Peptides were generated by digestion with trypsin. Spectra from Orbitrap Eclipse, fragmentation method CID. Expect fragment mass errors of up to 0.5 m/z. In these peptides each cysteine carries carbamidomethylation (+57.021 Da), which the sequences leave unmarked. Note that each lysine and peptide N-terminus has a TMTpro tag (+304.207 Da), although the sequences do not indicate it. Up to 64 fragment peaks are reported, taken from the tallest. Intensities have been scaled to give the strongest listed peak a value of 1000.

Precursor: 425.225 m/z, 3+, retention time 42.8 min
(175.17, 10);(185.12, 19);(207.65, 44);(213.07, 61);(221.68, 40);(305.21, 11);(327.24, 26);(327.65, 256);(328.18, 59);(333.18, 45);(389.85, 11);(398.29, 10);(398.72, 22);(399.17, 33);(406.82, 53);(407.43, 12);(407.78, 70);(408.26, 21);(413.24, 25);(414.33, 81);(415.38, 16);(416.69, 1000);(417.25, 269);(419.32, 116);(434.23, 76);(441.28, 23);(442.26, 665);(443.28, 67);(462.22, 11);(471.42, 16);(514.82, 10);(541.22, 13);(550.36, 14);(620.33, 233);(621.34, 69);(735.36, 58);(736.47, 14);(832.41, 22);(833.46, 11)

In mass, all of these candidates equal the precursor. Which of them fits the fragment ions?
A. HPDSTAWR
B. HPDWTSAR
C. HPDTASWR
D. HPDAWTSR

Pick B, HPDWTSAR.

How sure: very high, 99%
Assigned peaks: y3 = 333.18; y4 = 434.23; y5 = 620.33; y6 = 735.36; y7 = 832.41; y7^2 = 416.69; b1 = 442.26; b1^2 = 221.68; b3^2 = 327.65; y7-H2O^2 = 407.78; a1 = 414.33; prec-H2O^3 = 419.32; b1 iso1 = 443.28; y5 iso1 = 621.34; y6 iso1 = 736.47; y7 iso1 = 833.46